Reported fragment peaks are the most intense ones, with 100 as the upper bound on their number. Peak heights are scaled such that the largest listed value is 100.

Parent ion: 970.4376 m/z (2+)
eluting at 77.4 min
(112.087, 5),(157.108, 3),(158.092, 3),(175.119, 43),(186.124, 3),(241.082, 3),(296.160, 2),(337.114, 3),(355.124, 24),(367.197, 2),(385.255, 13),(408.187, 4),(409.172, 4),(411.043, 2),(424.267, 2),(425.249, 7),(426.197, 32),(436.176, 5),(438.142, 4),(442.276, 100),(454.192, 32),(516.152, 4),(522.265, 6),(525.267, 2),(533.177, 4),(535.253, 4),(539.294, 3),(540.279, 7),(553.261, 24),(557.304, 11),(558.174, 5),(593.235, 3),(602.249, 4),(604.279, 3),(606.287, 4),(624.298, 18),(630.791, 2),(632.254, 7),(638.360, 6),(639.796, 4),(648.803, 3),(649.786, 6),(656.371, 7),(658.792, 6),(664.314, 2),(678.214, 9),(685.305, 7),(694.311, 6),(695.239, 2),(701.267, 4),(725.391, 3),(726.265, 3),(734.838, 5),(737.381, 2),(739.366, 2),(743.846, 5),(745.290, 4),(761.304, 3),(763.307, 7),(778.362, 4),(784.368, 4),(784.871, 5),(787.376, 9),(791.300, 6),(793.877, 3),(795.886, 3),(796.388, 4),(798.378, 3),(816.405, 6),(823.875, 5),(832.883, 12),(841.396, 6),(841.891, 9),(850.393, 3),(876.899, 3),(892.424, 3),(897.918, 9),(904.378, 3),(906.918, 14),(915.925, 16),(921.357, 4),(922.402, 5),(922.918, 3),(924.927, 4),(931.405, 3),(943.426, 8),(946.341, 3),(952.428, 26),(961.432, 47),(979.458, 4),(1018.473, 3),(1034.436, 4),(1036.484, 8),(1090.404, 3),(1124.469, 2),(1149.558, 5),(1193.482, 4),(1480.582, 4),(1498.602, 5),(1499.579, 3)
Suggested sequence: HDNVTALMGYC(+57.02)VDGPLR and a sodium ion in place of a proton (+21.982 Da), position not fixed by the fragments 85%
Assignments:
mz,ion
112.087,immonium R-NH3
157.108,y1-H2O
158.092,y1-NH3
175.119,y1
385.255,y3
424.267,y4-H2O
425.249,y4-NH3
442.276,y4
539.294,y5-H2O
540.279,y5-NH3
557.304,y5
638.360,y6-H2O
656.371,y6
816.405,y7
979.458,y8
1018.473,y9-H2O
1036.484,y9
1124.469,b10
1480.582,b13-H2O
1498.602,b13

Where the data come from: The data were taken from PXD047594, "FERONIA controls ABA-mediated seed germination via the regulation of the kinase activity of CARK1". Species of origin: Arabidopsis thaliana. Digestion enzyme: trypsin. Peptides were fragmented with HCD and the spectra were recorded on Q Exactive HF.